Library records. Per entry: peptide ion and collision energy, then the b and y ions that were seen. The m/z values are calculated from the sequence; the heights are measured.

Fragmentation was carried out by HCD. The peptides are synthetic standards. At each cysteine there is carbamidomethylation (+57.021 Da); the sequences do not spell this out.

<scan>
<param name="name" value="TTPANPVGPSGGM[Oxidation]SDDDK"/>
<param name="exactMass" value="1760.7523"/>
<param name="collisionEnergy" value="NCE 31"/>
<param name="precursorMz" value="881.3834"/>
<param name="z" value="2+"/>
<mz_values>147.113 203.103 262.140 300.155 371.193 485.235 492.194 512.698 579.226 582.288 639.269 681.357 696.291 726.261 738.378 780.336 783.283 840.304 1024.389 1081.410 1180.479 1183.541 1277.531 1391.574</mz_values>
<intensity_values>29.8 16.2 15.9 4.5 8.3 9.8 2.3 2.6 18.7 2.9 4.6 4.8 51.6 5.0 2.5 13.5 14.1 4.2 70.3 100.0 12.0 8.5 84.7 14.4</intensity_values>
<assignment>"y1" "b2" "y2" "b3" "b4" "b5" "y4" "y10++" "y5" "b6" "y13++" "b7" "y14++" "y6" "b8" "y16++" "y7" "y8" "y10" "y11" "y12" "b13" "y13" "y14"</assignment>
</scan>

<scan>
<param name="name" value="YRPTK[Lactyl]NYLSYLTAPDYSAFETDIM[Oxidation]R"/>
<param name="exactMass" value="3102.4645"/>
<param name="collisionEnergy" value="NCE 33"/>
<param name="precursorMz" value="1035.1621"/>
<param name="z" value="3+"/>
<mz_values>175.119 320.172 435.238 498.251 554.793 598.309 651.313 730.822 780.356 832.431 927.424 998.454 998.461 1085.493 1108.579 1195.611 1248.557 1358.674 1363.583 1460.636 1643.843</mz_values>
<intensity_values>86.5 20.2 13.1 21.7 12.7 13.9 20.8 20.0 28.8 23.5 28.6 28.9 28.9 18.2 46.6 64.1 20.9 56.0 21.8 100.0 48.1</intensity_values>
<assignment>"y1" "b2" "y3" "b7++" "b8++" "b9++" "y5" "y12++" "y6" "b6" "y7" "y17++" "y8" "y9" "b8" "b9" "y10" "b10" "y11" "y12" "b13"</assignment>
</scan>

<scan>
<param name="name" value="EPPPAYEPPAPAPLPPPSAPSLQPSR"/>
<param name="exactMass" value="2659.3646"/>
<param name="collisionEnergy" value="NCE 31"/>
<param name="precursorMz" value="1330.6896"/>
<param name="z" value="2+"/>
<mz_values>175.119 227.103 324.155 359.204 487.262 492.245 655.309 687.378 784.351 784.431 806.446 855.468 939.018 978.457 1039.553 1049.494 1085.071 1136.606 1169.115 1217.642 1233.659 1266.168 1346.743 1427.721 1443.795 1514.833 1524.773 1611.885 1682.922 1779.975 1877.028</mz_values>
<intensity_values>8.8 5.1 5.1 14.5 7.6 5.9 14.6 0.7 23.4 9.2 3.4 3.2 100.0 2.7 9.4 8.2 2.1 12.6 4.2 15.5 52.4 3.1 1.3 4.9 17.9 1.5 2.3 17.9 2.6 1.2 25.0</intensity_values>
<assignment>"y1" "b2" "b3" "y3" "y4" "b5" "b6" "y6" "b7" "y7" "y16++" "y8" "y19++" "b9" "y10" "b10" "y21++" "y11" "y23++" "y24++" "y12" "y25++" "y13" "b14" "y14" "y15" "b15" "y16" "y17" "y18" "y19"</assignment>
</scan>

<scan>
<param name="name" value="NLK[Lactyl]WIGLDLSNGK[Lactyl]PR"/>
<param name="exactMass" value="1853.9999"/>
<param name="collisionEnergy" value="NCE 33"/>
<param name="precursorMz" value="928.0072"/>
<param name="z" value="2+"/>
<mz_values>175.119 228.134 272.172 428.250 472.288 529.309 614.330 643.352 727.414 730.384 792.425 843.468 958.495 1071.579 1128.601 1241.685 1427.764 1627.880</mz_values>
<intensity_values>8.9 8.6 15.8 75.6 2.2 4.1 13.7 3.6 4.0 12.1 2.1 27.9 20.2 11.3 100.0 57.5 54.9 5.8</intensity_values>
<assignment>"y1" "b2" "y2" "b3" "y3" "y4" "b4" "y5" "b5" "y6" "b13++" "y7" "y8" "y9" "y10" "y11" "y12" "y13"</assignment>
</scan>

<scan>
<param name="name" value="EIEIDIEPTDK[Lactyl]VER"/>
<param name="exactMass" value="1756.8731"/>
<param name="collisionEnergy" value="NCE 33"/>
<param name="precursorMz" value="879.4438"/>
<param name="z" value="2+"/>
<mz_values>175.119 243.134 304.162 372.177 403.230 458.740 600.288 603.346 713.372 718.373 819.421 916.473 1045.516 1158.600 1273.627 1386.711 1515.754</mz_values>
<intensity_values>15.3 26.3 4.0 26.6 3.0 3.9 7.7 18.9 1.8 2.3 4.7 100.0 41.2 27.6 48.5 17.4 8.4</intensity_values>
<assignment>"y1" "b2" "y2" "b3" "y3" "y7++" "b5" "y4" "b6" "y5" "y6" "y7" "y8" "y9" "y10" "y11" "y12"</assignment>
</scan>

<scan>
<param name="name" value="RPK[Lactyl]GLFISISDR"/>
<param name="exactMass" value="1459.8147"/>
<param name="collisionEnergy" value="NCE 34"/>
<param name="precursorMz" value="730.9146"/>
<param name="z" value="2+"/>
<mz_values>175.119 254.161 290.146 377.178 442.771 486.287 490.262 511.299 577.294 624.383 652.864 690.378 771.451 837.446 884.535 950.531 971.567 1007.552 1084.651 1171.683 1207.668 1286.710 1304.721</mz_values>
<intensity_values>100.0 2.3 2.6 3.7 2.4 4.0 4.1 2.2 5.6 5.9 9.8 4.2 13.3 7.2 15.6 5.0 15.5 13.3 12.0 4.4 10.1 53.7 37.8</intensity_values>
<assignment>"y1" "b2" "y2" "y3" "b7++" "b8++" "y4" "b4" "y5" "b5" "y11++" "y6" "b6" "y7" "b7" "y8" "b8" "y9" "b9" "b10" "y10" "b11" "y11"</assignment>
</scan>

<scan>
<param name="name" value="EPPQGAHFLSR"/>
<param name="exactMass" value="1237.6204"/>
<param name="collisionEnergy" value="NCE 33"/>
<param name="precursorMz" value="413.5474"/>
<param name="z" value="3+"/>
<mz_values>175.119 227.103 261.655 262.151 330.185 365.703 375.235 394.214 458.243 489.246 506.770 522.303 659.362 730.399 787.421 915.480</mz_values>
<intensity_values>38.5 8.5 1.2 21.8 43.4 5.4 43.3 18.2 6.8 72.2 29.9 89.8 39.6 17.0 100.0 42.0</intensity_values>
<assignment>"y1" "b2" "y4++" "y2" "y5++" "y6++" "y3" "y7++" "y8++" "b9++" "y9++" "y4" "y5" "y6" "y7" "y8"</assignment>
</scan>

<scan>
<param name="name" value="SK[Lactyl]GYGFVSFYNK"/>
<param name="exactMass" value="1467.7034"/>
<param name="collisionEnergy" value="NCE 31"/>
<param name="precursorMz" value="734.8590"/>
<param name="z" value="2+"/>
<mz_values>147.113 261.156 288.155 345.177 379.198 424.219 481.243 508.240 565.262 571.287 591.285 604.785 658.320 757.388 811.398 898.430 904.456 961.478 1124.541 1181.563</mz_values>
<intensity_values>59.3 43.8 100.0 75.0 0.4 15.1 8.3 12.5 0.7 19.3 1.2 1.3 44.5 19.3 1.8 10.5 16.8 33.3 23.7 71.6</intensity_values>
<assignment>"y1" "y2" "b2" "b3" "y6++" "y3" "y8++" "b4" "b5" "y4" "y10++" "b10++" "y5" "y6" "b7" "b8" "y7" "y8" "y9" "y10"</assignment>
</scan>

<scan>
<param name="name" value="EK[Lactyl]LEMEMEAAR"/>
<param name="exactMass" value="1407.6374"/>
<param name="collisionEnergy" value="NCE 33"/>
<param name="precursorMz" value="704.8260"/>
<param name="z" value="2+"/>
<mz_values>175.119 246.156 317.193 330.166 419.183 443.250 446.236 572.293 577.276 640.305 706.319 837.359 966.402 1079.486</mz_values>
<intensity_values>15.2 5.0 12.8 33.4 1.2 11.4 9.9 1.7 27.1 0.8 35.2 66.9 85.9 100.0</intensity_values>
<assignment>"y1" "y2" "y3" "b2" "y7++" "b3" "y4" "b4" "y5" "y10++" "y6" "y7" "y8" "y9"</assignment>
</scan>

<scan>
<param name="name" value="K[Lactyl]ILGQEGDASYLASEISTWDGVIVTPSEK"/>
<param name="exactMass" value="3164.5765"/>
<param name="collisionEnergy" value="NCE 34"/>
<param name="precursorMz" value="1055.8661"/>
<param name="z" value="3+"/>
<mz_values>147.113 276.155 314.207 363.187 427.292 457.235 460.240 484.313 492.753 536.269 561.288 612.372 617.801 660.356 674.343 709.862 741.414 753.378 773.440 798.436 872.509 913.463 929.530 966.502 984.500 1044.557 1071.532 1147.545 1230.636 1234.595 1331.684 1347.679 1418.716 1505.748 1531.800 1634.791 1660.843 1747.875</mz_values>
<intensity_values>6.1 8.0 19.2 13.2 11.0 2.8 100.0 1.7 3.0 4.4 57.7 6.1 3.4 22.3 9.5 6.3 6.4 2.1 22.8 1.5 2.8 6.8 18.6 3.0 8.5 22.5 12.9 0.8 12.5 23.4 7.5 6.2 17.6 1.4 3.7 1.8 1.0 1.5</intensity_values>
<assignment>"y1" "y2" "b2" "y3" "b3" "b8++" "y4" "b4" "b9++" "b10++" "y5" "b5" "b11++" "y6" "b12++" "y13++" "b6" "b14++" "y7" "b7" "y8" "b8" "y9" "y18++" "b9" "y10" "b10" "b21++" "y11" "b11" "y12" "b12" "y13" "b14" "y14" "b15" "y15" "y16"</assignment>
</scan>

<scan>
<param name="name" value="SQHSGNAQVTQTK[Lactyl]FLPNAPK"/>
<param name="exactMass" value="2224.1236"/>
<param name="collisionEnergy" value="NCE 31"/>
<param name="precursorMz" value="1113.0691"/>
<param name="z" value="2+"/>
<mz_values>147.113 216.098 244.166 315.203 353.157 429.246 440.189 497.210 526.298 611.253 639.382 682.290 786.451 810.349 850.424 909.417 936.994 986.567 991.490 1005.524 1010.465 1069.553 1087.615 1138.524 1215.673 1239.571 1316.721 1415.789 1439.687 1543.848 1586.756 1614.885 1699.840 1728.928 1785.949 1872.981 1910.936 1981.973</mz_values>
<intensity_values>5.7 1.9 32.5 12.2 21.8 2.2 18.0 5.5 100.0 12.4 12.7 11.9 5.8 13.8 1.1 12.9 2.3 3.7 3.0 32.4 4.2 4.9 6.9 7.2 10.7 0.4 24.5 2.9 1.6 2.7 5.1 2.5 15.2 2.4 2.0 3.6 1.3 1.5</intensity_values>
<assignment>"y1" "b2" "y2" "y3" "b3" "y4" "b4" "b5" "y5" "b6" "y6" "b7" "y7" "b8" "b15++" "b9" "y17++" "y8" "b18++" "y18++" "b10" "y19++" "y9" "b11" "y10" "b12" "y11" "y12" "b13" "y13" "b14" "y14" "b15" "y15" "y16" "y17" "b17" "b18"</assignment>
</scan>